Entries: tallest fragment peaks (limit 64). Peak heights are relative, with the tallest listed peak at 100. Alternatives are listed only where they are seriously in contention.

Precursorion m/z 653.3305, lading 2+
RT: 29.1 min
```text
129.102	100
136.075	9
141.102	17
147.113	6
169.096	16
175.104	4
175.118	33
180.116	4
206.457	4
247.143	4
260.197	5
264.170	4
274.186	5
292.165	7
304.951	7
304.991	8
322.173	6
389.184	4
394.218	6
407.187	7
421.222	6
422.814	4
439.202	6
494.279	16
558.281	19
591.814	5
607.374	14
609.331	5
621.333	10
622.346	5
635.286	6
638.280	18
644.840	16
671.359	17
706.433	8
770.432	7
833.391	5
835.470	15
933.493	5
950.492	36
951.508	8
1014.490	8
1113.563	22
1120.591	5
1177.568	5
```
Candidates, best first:
  KYDEVLHM[Oxidation]VR, firm, 99%
Theoretical neutral mass: 1304.6547 Da; Mass error: -6.3 ppm; Intensity explained: 38%; Neutral mass: 1304.646 Da; Order taken from the database: none
Marked peaks: 175.118 -> y1; 1113.563 -> y9-CH4SO; 558.281 -> y4; 671.359 -> y5; 494.279 -> y4-CH4SO; 835.470 -> y7-CH4SO; 621.333 -> prec-CH4SO++; 136.075 -> imm(Y); 706.433 -> y6-CH4SO; 1014.490 -> y8; 770.432 -> y6; 407.187 -> b3; 292.165 -> b2; 421.222 -> y3; 274.186 -> y2; 1177.568 -> y9; 264.170 -> a2; 389.184 -> b3-H2O

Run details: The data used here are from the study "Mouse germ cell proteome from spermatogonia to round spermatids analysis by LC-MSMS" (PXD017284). Sample: Mus musculus. Experimental condition: material: male germ cells; fraction: fraction 3. The protease used was trypsin. The instrument was Q Exactive HF, and the fragmentation method was HCD.